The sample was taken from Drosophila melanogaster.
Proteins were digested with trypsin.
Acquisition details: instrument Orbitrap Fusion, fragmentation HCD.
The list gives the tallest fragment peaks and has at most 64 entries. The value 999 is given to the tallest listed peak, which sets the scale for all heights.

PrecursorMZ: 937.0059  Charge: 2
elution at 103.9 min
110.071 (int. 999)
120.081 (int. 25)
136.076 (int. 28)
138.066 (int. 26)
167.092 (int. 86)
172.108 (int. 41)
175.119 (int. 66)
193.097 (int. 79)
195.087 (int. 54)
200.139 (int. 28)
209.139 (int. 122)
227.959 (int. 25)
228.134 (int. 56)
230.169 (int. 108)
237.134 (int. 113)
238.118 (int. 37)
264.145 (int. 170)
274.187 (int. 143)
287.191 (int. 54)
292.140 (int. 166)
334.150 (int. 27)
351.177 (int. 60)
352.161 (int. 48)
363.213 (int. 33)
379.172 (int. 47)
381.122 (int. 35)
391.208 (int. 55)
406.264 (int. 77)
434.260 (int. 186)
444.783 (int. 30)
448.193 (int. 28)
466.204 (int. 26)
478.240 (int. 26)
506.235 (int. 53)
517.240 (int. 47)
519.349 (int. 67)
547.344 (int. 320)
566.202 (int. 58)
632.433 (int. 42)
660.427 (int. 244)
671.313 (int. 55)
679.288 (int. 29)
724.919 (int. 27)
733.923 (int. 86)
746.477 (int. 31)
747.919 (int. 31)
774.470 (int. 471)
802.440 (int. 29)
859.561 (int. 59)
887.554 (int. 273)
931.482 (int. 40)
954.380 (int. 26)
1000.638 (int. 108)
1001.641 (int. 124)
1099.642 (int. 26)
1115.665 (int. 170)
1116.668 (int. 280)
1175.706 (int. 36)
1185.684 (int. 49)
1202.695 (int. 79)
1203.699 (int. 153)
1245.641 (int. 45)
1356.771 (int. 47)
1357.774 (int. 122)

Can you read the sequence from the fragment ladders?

The 2+ precursor at m/z 937.0059 corresponds to a neutral mass of 1871.997 Da.

For the b series, read from the N-terminus and start from a proton (1.007):
b1 287.191: +286.184 = G with the terminal +229.16
b2 434.260: +147.069 = F
b3 547.344: +113.084 = L/I
b4 660.427: +113.083 = L/I
b5 774.470: +114.043 = N
b6 887.554: +113.084 = L/I
b7 1000.638: +113.084 = L/I
b8 1115.665: +115.027 = D
b9 1202.695: +87.030 = S
b11 1356.771: +154.076 = a gap consistent with G + P
Between the last b ion and the whole peptide (MH+ - H2O): 498.22 = residues not identified by this step

Partial sequence: [TMT6plex]-GFLLNLLDS[gap 154.076][gap 498.22]. Any L could be I.

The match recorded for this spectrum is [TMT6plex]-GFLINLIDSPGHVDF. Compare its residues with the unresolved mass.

Gap 154.076 -> PG (154.074)
Gap 498.22 -> HVDF (498.223)
The peptide's calculated mass is 1871.998 Da.

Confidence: very high, 99%
Peak assignments: y4 517.24 | y6 671.31 | b1 287.19 | b2 434.26 | b3 547.34 | b4 660.43 | b5 774.47 | b6 887.55 | b7 1000.64 | b8 1115.67 | b9 1202.70 | b11 1356.77 | a2 406.26 | a3 519.35 | a4 632.43 | a5 746.48 | a6 859.56 | internal-GH-CO 167.09 | internal-GH 195.09 | internal-IN-CO 200.14 | internal-HV-CO 209.14 | internal-IN 228.13 | internal-HV 237.13 | internal-PGH 292.14 | internal-HVD 352.16 | internal-SPGH 379.17 | internal-PGHV 391.21 | internal-PGHVD 506.24 | imm(H) 110.07 | imm(F) 120.08 | cleaved tag 230.17 | b7 isotope 1001.64